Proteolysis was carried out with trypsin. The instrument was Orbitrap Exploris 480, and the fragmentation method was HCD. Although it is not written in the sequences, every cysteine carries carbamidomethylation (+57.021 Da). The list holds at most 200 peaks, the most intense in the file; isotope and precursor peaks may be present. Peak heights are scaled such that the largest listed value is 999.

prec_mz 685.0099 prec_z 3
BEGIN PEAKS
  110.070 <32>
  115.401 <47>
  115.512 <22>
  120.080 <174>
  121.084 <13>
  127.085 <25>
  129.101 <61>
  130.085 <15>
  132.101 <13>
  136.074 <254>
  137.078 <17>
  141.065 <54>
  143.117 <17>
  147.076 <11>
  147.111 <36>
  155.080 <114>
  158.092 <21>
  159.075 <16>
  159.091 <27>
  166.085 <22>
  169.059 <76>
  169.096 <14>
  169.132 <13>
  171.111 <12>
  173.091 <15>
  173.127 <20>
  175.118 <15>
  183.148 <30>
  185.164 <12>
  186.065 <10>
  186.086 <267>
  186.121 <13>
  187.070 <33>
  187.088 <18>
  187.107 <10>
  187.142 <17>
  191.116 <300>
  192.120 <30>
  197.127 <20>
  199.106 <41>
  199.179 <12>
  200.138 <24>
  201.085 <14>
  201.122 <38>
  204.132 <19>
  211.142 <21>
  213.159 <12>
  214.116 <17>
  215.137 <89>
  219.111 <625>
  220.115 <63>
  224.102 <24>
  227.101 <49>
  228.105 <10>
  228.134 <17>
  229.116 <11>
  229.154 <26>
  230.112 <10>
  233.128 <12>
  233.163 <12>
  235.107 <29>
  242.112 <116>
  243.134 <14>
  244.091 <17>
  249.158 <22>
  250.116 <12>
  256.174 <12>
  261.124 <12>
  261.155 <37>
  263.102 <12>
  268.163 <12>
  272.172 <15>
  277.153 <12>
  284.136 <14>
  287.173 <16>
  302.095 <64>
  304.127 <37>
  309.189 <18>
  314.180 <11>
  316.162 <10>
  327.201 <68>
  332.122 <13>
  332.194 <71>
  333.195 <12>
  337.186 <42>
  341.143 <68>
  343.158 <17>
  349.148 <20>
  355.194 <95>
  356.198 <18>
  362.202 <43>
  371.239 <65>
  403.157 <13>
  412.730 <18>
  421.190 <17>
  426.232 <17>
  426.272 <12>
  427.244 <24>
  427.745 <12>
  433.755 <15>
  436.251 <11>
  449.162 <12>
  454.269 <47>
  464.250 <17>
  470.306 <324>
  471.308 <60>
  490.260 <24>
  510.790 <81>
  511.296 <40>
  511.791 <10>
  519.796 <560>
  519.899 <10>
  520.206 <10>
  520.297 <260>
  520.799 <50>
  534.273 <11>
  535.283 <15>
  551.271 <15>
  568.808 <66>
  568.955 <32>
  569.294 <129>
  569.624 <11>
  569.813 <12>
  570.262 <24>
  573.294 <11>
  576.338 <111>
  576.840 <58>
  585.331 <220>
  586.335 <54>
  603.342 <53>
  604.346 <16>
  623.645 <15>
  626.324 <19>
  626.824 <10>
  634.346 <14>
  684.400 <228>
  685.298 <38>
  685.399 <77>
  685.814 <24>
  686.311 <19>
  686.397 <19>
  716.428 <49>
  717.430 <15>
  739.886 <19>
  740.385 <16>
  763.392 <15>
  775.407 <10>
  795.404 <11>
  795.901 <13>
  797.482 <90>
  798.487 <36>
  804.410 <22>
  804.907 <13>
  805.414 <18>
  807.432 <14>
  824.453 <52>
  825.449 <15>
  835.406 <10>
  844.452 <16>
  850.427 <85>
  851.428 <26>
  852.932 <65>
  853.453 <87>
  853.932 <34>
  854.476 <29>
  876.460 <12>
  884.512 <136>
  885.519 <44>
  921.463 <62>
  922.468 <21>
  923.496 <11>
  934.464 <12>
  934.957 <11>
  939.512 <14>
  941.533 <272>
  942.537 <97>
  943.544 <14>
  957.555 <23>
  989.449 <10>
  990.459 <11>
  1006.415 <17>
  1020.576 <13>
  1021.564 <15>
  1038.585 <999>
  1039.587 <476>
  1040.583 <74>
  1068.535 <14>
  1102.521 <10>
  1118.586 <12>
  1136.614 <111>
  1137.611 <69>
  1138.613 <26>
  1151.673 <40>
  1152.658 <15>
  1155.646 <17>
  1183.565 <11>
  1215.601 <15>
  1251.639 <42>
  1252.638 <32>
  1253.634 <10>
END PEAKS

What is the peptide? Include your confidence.
ANYPENIDPWHILQTGGK, probability 99%

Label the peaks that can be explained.
110.07 (H immonium), 129.10 (y1-H2O), 130.09 (y1-NH3), 136.07 (Y immonium), 137.08 (Y immonium iso1), 147.11 (y1), 158.09 (a2), 159.09 (W immonium), 169.06 (b2-NH3), 173.09 (y4-NH3^2+), 186.09 (b2), 186.12 (y2-H2O), 187.09 (b2 iso1), 187.11 (y2-NH3), 204.13 (y2), 261.16 (y3), 332.12 (b3-NH3), 341.14 (PEN internal), 343.16 (NID internal), 349.15 (b3), 362.20 (y4), 427.24 (y8^2+), 427.75 (y8^2+ iso1), 490.26 (y5), 568.81 (y10^2+), 568.96 (y15^3+), 585.33 (y6-H2O), 586.34 (y6-H2O iso1), 603.34 (y6), 604.35 (y6 iso1), 626.32 (y11^2+), 626.82 (y11^2+ iso1), 716.43 (y7), 717.43 (y7 iso1), 739.89 (y13^2+), 740.39 (y13^2+ iso1), 795.40 (y14-H2O^2+), 795.90 (y14-NH3^2+), 804.41 (y14^2+), 804.91 (y14^2+ iso1), 805.41 (y14^2+ iso2), 852.93 (y15^2+), 934.46 (y16^2+), 1136.61 (y10), 1137.61 (y10 iso1), 1138.61 (y10 iso2), 1251.64 (y11), 1252.64 (y11 iso1), 1253.63 (y11 iso2)